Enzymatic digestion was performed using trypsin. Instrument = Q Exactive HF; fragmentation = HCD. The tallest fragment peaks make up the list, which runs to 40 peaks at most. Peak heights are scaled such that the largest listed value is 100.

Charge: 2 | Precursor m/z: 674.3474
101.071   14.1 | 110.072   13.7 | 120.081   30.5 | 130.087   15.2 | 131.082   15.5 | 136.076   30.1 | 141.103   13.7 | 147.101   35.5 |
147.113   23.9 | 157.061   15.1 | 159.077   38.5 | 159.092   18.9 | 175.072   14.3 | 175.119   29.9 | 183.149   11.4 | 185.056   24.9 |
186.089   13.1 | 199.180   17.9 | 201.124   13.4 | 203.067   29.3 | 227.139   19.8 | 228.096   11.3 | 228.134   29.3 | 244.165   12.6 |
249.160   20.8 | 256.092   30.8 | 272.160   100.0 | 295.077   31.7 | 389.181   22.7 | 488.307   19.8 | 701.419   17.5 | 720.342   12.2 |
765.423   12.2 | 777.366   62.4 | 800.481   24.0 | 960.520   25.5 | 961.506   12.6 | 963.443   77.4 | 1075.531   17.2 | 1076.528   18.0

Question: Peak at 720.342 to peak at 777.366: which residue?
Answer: The separation is 57.024, consistent with glycine (G) at residue mass 57.021.

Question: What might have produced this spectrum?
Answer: {"SALIWGMNSNVR": "firm, 99%"}

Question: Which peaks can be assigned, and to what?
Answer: b3 (272.16), y8 (963.44), y7 (777.37), b2 (159.08), y1 (175.12), imm. W (159.09), y9 (1076.53), a2 (131.08), a3 (244.17), y6 (720.34)

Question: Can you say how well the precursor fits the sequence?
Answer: Expected m/z 674.3455; deviation +2.8 ppm.

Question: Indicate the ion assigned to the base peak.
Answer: The signal at m/z 272.160 corresponds to b3, namely the first 3 residues (SAL), charge 1+.